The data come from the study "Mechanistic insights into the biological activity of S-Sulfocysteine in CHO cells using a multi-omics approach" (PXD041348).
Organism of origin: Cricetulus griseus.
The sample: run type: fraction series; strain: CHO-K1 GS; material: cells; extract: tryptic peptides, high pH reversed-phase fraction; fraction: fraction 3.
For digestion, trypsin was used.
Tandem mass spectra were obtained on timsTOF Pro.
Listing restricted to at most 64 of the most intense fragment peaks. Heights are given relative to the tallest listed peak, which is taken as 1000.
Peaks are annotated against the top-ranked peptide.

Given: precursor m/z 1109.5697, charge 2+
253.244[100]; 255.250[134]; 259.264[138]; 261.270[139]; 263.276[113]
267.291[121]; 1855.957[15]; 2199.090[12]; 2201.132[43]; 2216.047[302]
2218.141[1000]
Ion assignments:
2218.141 → parent
Peptide call: [TMTpro]-ASQQDFENAMNQVK[TMTpro]
Est. probability: 60%
Also possible: something else 40%